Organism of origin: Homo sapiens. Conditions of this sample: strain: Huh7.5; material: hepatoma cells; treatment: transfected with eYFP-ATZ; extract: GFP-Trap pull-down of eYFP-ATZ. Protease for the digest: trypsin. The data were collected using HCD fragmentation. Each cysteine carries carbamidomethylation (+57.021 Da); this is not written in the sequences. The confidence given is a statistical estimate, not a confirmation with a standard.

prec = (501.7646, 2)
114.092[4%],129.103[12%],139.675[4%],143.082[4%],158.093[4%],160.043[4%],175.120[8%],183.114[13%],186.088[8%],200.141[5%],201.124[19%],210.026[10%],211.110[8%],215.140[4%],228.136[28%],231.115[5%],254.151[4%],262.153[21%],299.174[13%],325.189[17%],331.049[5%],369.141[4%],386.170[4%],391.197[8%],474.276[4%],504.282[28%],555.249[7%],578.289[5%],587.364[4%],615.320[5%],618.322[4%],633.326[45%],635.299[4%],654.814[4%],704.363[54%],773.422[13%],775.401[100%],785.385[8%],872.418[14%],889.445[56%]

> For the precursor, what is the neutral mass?
In daltons, 1001.515, from (m/z − 1.00728) × 2.

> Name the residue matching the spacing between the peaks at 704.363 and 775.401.
Gap 71.038: alanine (A), residue mass 71.037.

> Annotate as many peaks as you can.
143.082 int AA
158.093 y(1)-NH3
175.120 y(1)
186.088 int NA
200.141 a(2)
211.110 b(2)-NH3
228.136 b(2)
262.153 y(2)
299.174 b(3)
386.170 int NAAE
391.197 y(3)
504.282 y(4)
615.320 y(5)-H2O
633.326 y(5)
704.363 y(6)
775.401 y(7)
872.418 y(8)-NH3
889.445 y(8)

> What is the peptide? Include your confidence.
INAAEIESR
ID confidence: firm, 99%
Could also be: n/a

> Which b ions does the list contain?
b2 and b3.

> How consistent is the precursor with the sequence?
Theoretical m/z 501.7644; mass error +0.5 ppm.

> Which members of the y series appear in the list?
y1, y2, y3, y4, y5, y6, y7 and y8.

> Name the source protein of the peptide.
Tyrosine-protein phosphatase non-receptor type 11 (PTPN11, Q06124), residues 221 to 229.